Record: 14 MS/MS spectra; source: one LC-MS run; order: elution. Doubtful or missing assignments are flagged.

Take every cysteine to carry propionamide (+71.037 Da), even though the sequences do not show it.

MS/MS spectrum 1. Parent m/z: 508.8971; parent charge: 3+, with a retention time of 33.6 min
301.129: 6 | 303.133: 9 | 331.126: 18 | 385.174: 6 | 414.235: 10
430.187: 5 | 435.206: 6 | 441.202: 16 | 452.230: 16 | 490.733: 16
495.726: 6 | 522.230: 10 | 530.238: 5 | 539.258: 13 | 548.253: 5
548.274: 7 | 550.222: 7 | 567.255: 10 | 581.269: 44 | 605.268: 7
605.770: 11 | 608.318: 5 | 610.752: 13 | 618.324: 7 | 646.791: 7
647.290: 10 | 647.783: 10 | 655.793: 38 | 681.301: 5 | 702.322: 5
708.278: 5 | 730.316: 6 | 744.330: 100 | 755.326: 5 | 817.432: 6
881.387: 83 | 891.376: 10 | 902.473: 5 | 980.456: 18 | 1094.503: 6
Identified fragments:
mz,ion
452.23,y3 +NYR
581.27,y4 +E
744.33,y5 +Y
881.39,y6 +H
441.20,y6 2+
980.46,y7 +V
490.73,y7 2+
548.25,y8 2+ +N[Deamidated]
605.27,y9 2+ +N
655.79,y10 2+ +T
430.19,b4
435.21,y3-NH3
646.79,y10-H2O 2+
647.29,y10-NH3 2+
301.13,int HY
331.13,int TNN[Deamidated]
605.77,y9 2+ isotope
Proposed peptides: {"DVTNN[Deamidated]VHYENYR": "55%", "DVTN[Deamidated]NVHYENYR": "40%"}
The peaks do not settle the modification site.

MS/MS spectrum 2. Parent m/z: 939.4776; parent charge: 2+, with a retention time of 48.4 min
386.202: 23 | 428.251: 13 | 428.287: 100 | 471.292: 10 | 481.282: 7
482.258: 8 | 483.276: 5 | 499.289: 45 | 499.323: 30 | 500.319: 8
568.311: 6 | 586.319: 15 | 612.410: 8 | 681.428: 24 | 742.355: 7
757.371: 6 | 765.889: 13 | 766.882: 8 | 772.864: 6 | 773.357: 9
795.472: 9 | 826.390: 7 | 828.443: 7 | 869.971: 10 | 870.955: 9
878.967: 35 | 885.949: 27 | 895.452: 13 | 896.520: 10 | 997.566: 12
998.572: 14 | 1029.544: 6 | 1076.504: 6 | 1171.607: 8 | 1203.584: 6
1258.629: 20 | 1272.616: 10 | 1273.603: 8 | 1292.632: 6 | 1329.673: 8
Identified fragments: -
Proposed peptides: no confident match

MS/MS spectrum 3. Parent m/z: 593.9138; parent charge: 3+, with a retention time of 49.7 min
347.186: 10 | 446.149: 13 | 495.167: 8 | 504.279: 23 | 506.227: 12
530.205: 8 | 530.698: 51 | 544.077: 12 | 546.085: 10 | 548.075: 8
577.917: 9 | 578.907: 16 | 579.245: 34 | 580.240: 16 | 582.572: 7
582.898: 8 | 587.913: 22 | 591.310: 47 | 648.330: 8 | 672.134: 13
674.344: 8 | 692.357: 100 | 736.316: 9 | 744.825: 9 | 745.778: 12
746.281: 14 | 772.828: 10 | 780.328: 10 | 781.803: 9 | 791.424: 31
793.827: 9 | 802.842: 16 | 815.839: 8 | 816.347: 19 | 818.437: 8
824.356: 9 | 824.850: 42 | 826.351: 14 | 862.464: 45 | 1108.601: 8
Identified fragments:
mz,ion
504.28,y5
591.31,y6 +S
692.36,y7 +T
791.42,y8 +V
862.46,y9 +A
1108.60,y11 +FV
674.34,y7-H2O
815.84,y15-H2O 2+
Proposed peptides: {"MDENEFVAVTSTNAAK with an iron(III) ion in place of three protons (+52.911 Da); the site is not settled": "40%"}

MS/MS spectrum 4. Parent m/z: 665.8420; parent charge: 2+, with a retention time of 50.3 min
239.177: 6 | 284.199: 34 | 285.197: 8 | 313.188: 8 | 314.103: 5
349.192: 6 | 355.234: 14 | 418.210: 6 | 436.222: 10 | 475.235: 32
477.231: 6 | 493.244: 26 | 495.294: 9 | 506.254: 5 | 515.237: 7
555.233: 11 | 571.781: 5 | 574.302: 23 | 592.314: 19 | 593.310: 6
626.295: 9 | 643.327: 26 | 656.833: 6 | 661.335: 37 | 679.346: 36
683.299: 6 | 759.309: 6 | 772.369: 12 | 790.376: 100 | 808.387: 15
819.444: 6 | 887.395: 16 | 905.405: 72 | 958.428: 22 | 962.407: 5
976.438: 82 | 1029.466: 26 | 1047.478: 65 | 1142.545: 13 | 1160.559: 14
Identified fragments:
mz,ion
349.19,y3 +MAK
436.22,y4 +S
493.24,y5 +G
592.31,y6 +V
661.34,y7 +S[Dehydrated]
790.38,y8 +E
905.41,y9 +D
976.44,y10 +A
1047.48,y11 +A
1160.56,y12 +L
284.20,b3 +GIL
355.23,b4 +A
418.21,y4-H2O
475.24,y5-H2O
574.30,y6-H2O
643.33,y7-H2O
772.37,y8-H2O
887.40,y9-H2O
958.43,y10-H2O
1029.47,y11-H2O
515.24,y11-H2O 2+
1142.55,y12-H2O
571.78,y12-H2O 2+
656.83,parent-H2O 2+
Proposed peptides: {"GILAADES[Dehydrated]VGSMAK": "50%", "GILAADE[Dehydrated]SVGSMAK": "25%", "GILAAD[Dehydrated]ESVGSMAK": "10%"}
The peaks do not settle the modification site.

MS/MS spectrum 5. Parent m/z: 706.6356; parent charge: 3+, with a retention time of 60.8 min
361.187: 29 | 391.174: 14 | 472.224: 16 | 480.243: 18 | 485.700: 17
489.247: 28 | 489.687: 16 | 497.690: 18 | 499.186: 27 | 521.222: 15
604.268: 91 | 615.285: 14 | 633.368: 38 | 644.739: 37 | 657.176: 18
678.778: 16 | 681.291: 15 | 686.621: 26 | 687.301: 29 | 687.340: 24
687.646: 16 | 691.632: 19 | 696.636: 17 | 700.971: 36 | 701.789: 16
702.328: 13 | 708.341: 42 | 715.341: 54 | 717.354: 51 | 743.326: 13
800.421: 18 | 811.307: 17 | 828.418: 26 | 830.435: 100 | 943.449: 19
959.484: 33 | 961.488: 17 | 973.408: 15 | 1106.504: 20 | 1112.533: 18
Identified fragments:
mz,ion
361.19,y3 +DAR
489.25,y4 +Q
604.27,y5 +D
717.35,y6 +I
830.44,y7 +L
472.22,b4
715.34,b7 +GSV
828.42,b8 +I
943.45,b9 +D
1106.50,b10 +Y
644.74,b11 2+ +E[Cation:Fe]
497.69,y8-H2O 2+
687.34,a7
700.97,parent-NH3 3+
Proposed peptides: {"RAEDGSVIDYELIDQDAR with an iron(III) ion in place of three protons (+52.911 Da); the site is not settled": "90%"}

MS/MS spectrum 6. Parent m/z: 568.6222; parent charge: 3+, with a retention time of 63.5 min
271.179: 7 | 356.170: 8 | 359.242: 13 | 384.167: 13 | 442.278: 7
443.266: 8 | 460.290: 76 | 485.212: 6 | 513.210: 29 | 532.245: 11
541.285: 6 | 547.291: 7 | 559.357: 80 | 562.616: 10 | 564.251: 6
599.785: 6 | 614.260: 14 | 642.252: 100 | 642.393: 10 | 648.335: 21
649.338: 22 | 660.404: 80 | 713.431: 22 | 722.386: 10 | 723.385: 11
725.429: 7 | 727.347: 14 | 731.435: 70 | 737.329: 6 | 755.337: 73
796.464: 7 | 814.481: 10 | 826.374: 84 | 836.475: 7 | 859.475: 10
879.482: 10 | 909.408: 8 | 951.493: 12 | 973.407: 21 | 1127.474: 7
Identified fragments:
mz,ion
359.24,y3 +ALR
460.29,y4 +T
559.36,y5 +V
660.40,y6 +T
731.44,y7 +A
642.25,b5
755.34,b6 +I
826.37,b7 +A
973.41,b8 +M[Oxidation]
271.18,y2-NH3
442.28,y4-H2O
443.27,y4-NH3
642.39,y6-H2O
713.43,y7-H2O
814.48,y8-CH4SO
737.33,b6-H2O
1127.47,b10-H2O
562.62,parent-H2O 3+
Proposed peptides: {"YTPEEIAM[Oxidation]ATVTALR with a sodium ion in place of a proton (+21.982 Da) (unlocalised)": "90%"}

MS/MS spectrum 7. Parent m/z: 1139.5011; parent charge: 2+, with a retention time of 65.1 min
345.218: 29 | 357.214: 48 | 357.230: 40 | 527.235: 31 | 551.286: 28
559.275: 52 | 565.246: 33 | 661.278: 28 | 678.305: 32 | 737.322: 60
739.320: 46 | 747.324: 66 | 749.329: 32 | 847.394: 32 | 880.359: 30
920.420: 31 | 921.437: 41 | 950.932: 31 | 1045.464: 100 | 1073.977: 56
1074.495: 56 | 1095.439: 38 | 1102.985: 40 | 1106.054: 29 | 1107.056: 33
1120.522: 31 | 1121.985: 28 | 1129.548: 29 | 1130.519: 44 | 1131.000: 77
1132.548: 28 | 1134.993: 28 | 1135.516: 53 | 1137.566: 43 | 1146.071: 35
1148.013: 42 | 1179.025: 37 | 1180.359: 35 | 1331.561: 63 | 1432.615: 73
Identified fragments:
mz,ion
565.25,y4
737.32,y6 +TA
1331.56,y11
1432.62,y12 +T
1045.46,y17 2+
747.32,b6
1135.52,b10
1131.00,parent-NH3 2+
Proposed peptides: {"TSPCCIVTSTYGWTANM[Oxidation]ER": "85%"}
Calculated monoisotopic mass: 2276.9864 Da
Explained intensity: 31%
Backbone bonds with an ion: 7 of 18

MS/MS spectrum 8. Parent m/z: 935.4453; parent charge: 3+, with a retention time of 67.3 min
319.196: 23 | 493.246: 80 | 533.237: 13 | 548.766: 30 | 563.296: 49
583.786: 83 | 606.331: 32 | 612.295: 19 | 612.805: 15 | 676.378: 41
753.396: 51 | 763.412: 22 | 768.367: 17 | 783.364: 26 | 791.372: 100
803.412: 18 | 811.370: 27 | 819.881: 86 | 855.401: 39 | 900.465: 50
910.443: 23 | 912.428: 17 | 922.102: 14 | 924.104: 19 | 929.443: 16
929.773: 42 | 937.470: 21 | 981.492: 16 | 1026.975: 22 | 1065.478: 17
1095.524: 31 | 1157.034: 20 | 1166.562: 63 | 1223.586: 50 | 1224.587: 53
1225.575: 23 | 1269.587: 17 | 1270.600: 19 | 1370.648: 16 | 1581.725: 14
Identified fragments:
mz,ion
319.20,y3 +TAK
493.25,y4 +C
606.33,y5 +I
753.40,y6 +F
900.47,y7 +F
1269.59,y11
1370.65,y12 +T
1581.73,y14 +PN
791.37,y14 2+
819.88,y15 2+ +G
855.40,y16 2+ +A
912.43,y17 2+ +N
563.30,b6
676.38,b7 +L
763.41,b8 +S
910.44,b9 +M[Oxidation]
981.49,b10 +A
1095.52,b11 +N
1166.56,b12 +A
583.79,b12 2+
1223.59,b13 +G
612.30,b13 2+
768.37,b16 2+ +PNT
811.37,y15-NH3 2+
929.44,parent-H2O 3+
929.77,parent-NH3 3+
1224.59,b13 isotope
1270.60,y11 isotope
Proposed peptides: {"HTGPGILSM[Oxidation]ANAGPNTN[Ammonia-loss]GSQFFICTAK": "45%", "HTGPGILSM[Oxidation]ANAGPNTNGSQ[Ammonia-loss]FFICTAK": "30%"}
The peaks do not settle the modification site.

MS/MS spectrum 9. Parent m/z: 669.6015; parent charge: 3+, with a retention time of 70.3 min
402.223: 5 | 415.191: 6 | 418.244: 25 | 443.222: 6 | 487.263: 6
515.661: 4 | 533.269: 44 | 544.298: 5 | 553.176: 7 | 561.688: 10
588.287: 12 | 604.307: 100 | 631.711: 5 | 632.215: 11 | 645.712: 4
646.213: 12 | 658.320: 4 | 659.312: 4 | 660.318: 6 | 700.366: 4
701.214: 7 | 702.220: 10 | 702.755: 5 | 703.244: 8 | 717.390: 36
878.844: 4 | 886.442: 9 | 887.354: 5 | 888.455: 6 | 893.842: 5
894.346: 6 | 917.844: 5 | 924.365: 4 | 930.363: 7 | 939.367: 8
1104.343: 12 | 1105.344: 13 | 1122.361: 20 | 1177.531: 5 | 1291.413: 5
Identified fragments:
mz,ion
418.24,y4
533.27,y5 +D
604.31,y6 +A
717.39,y7 +L
930.36,y17 2+
701.21,b6
1104.34,b10
700.37,y7-NH3
886.44,y8-NH3
1105.34,b10 isotope
Proposed peptides: {"FSGLDQCDGGWLADGSVR + an iron(III) ion in place of three protons (+52.911 Da) (site open)": "40%"}

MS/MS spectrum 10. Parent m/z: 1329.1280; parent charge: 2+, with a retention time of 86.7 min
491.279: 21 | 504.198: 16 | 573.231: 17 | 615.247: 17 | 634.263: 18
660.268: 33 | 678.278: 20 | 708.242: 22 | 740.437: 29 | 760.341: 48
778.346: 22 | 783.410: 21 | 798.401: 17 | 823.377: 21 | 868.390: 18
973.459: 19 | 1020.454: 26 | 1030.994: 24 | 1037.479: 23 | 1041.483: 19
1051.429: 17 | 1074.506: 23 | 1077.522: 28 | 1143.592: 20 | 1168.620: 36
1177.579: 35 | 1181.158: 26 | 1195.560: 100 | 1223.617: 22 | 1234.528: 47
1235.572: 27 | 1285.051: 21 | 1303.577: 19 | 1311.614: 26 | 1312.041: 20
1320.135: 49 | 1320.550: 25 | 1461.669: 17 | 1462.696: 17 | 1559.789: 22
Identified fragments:
mz,ion
1195.56,y11
1077.52,y20 2+
1177.58,y22 2+ +LS
678.28,b6
573.23,b5-H2O
660.27,b6-H2O
Proposed peptides: {"CELSSSVQTDIN[Deamidated]LPYLTMDSSGPK": "35%", "CELSSSVQ[Deamidated]TDINLPYLTMDSSGPK": "15%", "CELSSSVQTDINLPYLTMDSSGPK selected as M+1": "5%"}

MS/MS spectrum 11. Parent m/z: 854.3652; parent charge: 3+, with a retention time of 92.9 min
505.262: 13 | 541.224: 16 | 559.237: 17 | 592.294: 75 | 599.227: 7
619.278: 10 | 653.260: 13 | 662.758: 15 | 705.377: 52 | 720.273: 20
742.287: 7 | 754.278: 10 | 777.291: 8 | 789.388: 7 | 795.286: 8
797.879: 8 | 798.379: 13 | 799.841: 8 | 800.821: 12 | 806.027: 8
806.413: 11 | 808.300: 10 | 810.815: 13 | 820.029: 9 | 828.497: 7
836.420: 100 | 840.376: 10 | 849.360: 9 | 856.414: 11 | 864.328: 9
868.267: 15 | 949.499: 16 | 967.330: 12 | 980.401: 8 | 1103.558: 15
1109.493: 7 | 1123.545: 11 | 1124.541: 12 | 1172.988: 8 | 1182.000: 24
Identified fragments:
mz,ion
505.26,y5
592.29,y6 +S
705.38,y7 +L
836.42,y8 +M
949.50,y9 +I
1123.55,y10 +C
797.88,y15 2+
868.27,b9
967.33,b10 +V
798.38,y15 2+ isotope
1124.54,y10 isotope
Proposed peptides: {"AEGSDVANAVLDGADCIMLSGETAK with an iron(III) ion in place of three protons (+52.911 Da) (unlocalised)": "40%"}

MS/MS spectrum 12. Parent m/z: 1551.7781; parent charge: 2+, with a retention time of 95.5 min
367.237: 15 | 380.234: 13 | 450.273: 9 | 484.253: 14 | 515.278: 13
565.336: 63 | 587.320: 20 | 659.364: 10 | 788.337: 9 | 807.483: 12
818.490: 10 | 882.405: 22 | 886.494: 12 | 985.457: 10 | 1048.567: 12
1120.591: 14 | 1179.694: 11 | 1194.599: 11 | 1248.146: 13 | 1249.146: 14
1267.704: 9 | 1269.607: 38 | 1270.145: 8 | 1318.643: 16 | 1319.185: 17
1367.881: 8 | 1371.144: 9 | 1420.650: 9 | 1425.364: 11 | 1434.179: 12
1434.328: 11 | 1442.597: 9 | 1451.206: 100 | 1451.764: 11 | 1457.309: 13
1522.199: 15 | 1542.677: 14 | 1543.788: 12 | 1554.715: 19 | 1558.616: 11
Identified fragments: -
Proposed peptides: no confident match

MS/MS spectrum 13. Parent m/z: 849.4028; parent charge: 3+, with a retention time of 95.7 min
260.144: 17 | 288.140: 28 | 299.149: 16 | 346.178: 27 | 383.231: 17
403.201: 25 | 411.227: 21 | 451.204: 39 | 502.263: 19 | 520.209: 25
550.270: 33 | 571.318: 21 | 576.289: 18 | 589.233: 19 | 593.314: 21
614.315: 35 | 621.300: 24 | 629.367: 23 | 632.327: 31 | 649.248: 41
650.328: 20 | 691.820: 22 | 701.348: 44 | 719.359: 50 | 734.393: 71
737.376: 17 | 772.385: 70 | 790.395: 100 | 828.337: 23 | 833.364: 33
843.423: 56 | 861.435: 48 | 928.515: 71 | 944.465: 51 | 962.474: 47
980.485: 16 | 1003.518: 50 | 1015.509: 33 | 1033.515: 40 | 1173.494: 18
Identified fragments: -
Proposed peptides: no confident match

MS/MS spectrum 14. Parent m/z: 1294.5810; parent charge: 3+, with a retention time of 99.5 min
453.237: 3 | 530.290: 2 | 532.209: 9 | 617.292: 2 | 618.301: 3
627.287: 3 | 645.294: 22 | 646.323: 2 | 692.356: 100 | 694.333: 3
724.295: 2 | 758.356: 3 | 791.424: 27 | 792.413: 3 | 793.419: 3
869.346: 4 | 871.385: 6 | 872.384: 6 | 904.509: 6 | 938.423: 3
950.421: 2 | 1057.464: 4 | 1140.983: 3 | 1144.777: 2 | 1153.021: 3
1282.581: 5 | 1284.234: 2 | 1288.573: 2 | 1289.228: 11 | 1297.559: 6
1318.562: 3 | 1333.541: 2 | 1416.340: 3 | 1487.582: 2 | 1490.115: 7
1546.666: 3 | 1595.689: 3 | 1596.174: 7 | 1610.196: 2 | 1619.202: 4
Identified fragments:
mz,ion
692.36,y6
791.42,y7 +V
904.51,y8 +L
758.36,y13 2+
938.42,y17 2+
1153.02,y21 2+
1282.58,y24 2+ +DGS
1619.20,y29 2+
532.21,b4
645.29,b5 +L
871.39,b7 +PE
1057.46,b8 +W
1318.56,b10 +NF
1610.20,y29-H2O 2+
627.29,b5-H2O
1288.57,parent-H2O 3+
872.38,b7 isotope
Proposed peptides: {"CVEELPEWNFDGSSTLQSEGSN[Deamidated]SDMYLVPAAMFR": "55%", "CVEELPEWNFDGSSTLQ[Deamidated]SEGSNSDMYLVPAAMFR": "10%", "CVEELPEWNFDGSSTLQSEGSNSDMYLVPAAMFR selected as M+1": "5%"}

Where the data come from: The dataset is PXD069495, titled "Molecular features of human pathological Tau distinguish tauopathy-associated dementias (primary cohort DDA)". Biological source: Homo sapiens. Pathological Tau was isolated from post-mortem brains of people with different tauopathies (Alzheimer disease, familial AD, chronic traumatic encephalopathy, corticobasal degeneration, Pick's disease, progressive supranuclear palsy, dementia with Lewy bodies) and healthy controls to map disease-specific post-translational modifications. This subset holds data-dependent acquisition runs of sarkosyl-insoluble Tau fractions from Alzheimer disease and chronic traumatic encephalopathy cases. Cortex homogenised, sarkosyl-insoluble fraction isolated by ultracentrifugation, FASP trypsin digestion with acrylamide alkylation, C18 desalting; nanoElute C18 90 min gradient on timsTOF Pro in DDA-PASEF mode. Experimental condition: material: cerebral cortex; clinical group: Alzheimer disease; extract: sarkosyl-insoluble fraction. Digest: trypsin. Note that the instrument was timsTOF Pro.